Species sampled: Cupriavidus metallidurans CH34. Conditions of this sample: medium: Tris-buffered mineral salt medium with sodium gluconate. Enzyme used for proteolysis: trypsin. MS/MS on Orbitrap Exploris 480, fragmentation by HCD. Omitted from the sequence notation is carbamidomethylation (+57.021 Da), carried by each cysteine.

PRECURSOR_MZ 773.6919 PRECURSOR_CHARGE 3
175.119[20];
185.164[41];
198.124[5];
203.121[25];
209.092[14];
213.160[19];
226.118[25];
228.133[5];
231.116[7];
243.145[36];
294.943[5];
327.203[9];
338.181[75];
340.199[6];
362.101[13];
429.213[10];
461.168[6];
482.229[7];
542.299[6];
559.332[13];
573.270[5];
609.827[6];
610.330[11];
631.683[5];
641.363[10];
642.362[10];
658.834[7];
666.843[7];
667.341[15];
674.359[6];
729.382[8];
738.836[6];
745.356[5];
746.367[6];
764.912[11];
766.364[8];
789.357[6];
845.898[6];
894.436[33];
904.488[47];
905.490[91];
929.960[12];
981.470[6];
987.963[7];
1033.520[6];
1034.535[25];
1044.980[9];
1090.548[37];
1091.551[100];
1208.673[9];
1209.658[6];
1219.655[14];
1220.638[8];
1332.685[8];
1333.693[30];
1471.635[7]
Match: VMDDAPLTCTPETDVN[+0.9840]EVRR
ID confidence: 0.98
Modified residues: deamidation on N16
Monoisotopic mass: 2318.0519 Da
Intensity explained: 17%
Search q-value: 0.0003
Organism: Cupriavidus metallidurans
Fragment matches: y1 (175.119); a2 (203.121); b2 (231.116); b4 (461.168); y4-NH3 (542.299); y4 (559.332); y11²⁺ (658.834); y5 (674.359); y12²⁺ (738.836); y13²⁺ (789.357); y14²⁺ (845.898); y15²⁺ (894.436); y16²⁺ (929.960); y18²⁺ (1044.980)